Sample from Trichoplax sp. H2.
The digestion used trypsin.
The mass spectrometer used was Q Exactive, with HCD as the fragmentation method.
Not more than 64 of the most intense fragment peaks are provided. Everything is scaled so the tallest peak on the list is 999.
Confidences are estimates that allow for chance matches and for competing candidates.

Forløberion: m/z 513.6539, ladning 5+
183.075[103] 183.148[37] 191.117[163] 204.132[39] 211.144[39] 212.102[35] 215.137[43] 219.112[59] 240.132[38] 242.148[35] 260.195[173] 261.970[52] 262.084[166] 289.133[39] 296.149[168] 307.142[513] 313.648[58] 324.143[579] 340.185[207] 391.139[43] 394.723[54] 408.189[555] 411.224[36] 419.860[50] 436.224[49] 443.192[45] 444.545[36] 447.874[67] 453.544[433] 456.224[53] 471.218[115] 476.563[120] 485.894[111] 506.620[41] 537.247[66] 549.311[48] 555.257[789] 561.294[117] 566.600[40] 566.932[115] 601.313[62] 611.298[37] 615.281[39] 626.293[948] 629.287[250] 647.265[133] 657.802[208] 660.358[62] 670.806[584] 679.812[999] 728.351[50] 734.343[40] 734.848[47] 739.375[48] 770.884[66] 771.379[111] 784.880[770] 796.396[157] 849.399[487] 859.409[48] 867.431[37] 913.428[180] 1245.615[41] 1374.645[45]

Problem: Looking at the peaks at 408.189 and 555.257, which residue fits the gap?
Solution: The difference is 147.068, which corresponds to phenylalanine (F), residue mass 147.068.

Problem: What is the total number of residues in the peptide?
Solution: Length: 22 residues.

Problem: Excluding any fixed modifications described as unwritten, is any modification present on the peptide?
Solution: Yes; carbamidomethylation on C21.

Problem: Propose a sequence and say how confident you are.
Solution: HWHADIRPEDTPLEAGLAFTC[+57.0215]K
Estimated confidence: secure, 99%

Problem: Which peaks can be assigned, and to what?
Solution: 307.142 y2, 408.189 y3, 555.257 y4, 626.293 y5, 313.648 y5(2+), 739.375 y6, 796.396 y7, 867.431 y8, 324.143 b2, 647.265 b5, 629.287 b10(2+), 419.860 b10(3+), 679.812 b11(2+), 453.544 b11(3+), 485.894 b12(3+), 784.880 b13(2+), 849.399 b14(2+), 566.600 b14(3+), 913.428 b16(2+), 289.133 y2-18, 537.247 y4-18, 443.192 b3-18, 670.806 b11-18(2+), 296.149 a2, 183.148 int(PL-28), 191.117 int(AF-28), 211.144 int(PL), 219.112 int(AF), 242.148 int(AGL), 262.084 int(TC[+57.0215]), 340.185 int(PLE), 411.224 int(PLEA)

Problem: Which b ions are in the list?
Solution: b2, b5, b10, b11, b12, b13, b14 and b16.

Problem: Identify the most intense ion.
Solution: Assignment for m/z 679.812: b11(2+), i.e. the first 11 residues (HWHADIRPEDT), charge 2+.

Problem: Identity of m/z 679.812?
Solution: The m/z 679.812 peak is b11(2+), meaning the first 11 residues (HWHADIRPEDT), charge 2+.